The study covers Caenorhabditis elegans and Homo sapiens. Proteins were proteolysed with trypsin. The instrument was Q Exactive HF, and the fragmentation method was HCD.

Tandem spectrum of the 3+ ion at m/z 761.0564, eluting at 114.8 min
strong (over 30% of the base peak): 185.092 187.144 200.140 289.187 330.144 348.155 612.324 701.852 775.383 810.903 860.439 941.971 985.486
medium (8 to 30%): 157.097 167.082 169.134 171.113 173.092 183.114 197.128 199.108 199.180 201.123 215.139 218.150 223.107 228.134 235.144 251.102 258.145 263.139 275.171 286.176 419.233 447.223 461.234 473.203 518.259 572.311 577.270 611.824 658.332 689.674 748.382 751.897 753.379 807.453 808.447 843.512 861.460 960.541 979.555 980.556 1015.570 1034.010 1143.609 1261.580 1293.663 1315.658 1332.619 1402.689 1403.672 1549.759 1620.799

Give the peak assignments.
218.150 is y2, 289.187 is y3, 461.234 is y5, 843.512 is y8, 1143.609 is y11, 572.311 is y11^2, 1315.658 is y13, 658.332 is y13^2, 1402.689 is y14, 701.852 is y14^2, 1549.759 is y15, 775.383 is y15^2, 1620.799 is y16, 810.903 is y16^2, 860.439 is y17^2, 941.971 is y18^2, 985.486 is y19^2, 1034.010 is y20^2, 689.674 is y20^3, 215.139 is b2, 200.140 is y2-H2O, 201.123 is y2-NH3, 197.128 is b2-H2O, 861.460 is b8-H2O, 187.144 is a2, 157.097 is internal PS-CO, 167.082 is internal PS-H2O, 171.113 is internal VA, 185.092 is internal PS, 199.108 is internal TP, 223.107 is internal SY-CO, 235.144 is internal YV-CO, 251.102 is internal SY, 263.139 is internal YV, 330.144 is internal PSY-H2O, 348.155 is internal PSY, 447.223 is internal PSYV, 518.259 is internal PSYVA

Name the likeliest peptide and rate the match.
{"ITPSYVAFSGDQGDRLIGDAAK": "99%"}